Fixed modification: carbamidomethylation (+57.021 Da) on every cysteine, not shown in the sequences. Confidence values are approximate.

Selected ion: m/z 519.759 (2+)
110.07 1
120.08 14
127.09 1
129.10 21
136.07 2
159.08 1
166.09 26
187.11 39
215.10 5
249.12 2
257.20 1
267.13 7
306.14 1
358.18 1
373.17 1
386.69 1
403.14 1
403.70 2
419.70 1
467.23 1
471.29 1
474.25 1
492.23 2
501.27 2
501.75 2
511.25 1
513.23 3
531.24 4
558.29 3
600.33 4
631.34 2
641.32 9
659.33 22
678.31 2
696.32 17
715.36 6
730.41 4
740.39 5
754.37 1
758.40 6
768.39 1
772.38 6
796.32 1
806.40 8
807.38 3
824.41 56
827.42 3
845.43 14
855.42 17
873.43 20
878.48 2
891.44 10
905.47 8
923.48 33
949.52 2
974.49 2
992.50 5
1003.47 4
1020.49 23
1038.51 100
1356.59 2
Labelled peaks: 166.09 = y1, 267.13 = y2, 696.32 = y6, 824.41 = y7, 923.48 = y8, 215.10 = b2, 471.29 = b4, 600.33 = b5, 715.36 = b6, 358.18 = b6²⁺, 772.38 = b7, 386.69 = b7²⁺, 873.43 = b8, 249.12 = y2-H2O, 306.14 = y3-H2O, 678.31 = y6-H2O, 806.40 = y7-H2O, 807.38 = y7-NH3, 403.70 = y7-H2O²⁺, 905.47 = y8-H2O, 754.37 = b7-H2O, 855.42 = b8-H2O, 187.11 = a2, 845.43 = a8, 511.25 = precursor-NH3²⁺, 1038.51 = precursor, 159.08 = GT internal, 257.20 = KK internal, 373.17 = KED internal, 403.14 = EDGT internal, 120.08 = imm F
Proposed peptide: DVKKEDGTF, probability 0.99
Mods: none
Monoisotopic mass: 1037.5029 Da
Share of listed intensity explained: 73%
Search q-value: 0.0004
Precursor neutral mass: 1037.503 Da

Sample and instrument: Experimental condition: organism: Homo sapiens infected with Mycobacterium bovis BCG; strain: THP-1; material: macrophage-like cells (PMA-differentiated); treatment: infection with BCG-GFP; extract: HLA class I-bound peptides (W6/32 immunoprecipitation); fraction: pooled odd HPLC fractions. The spectra come from peptides that were not subjected to protease digestion. The data come from Orbitrap Fusion Lumos.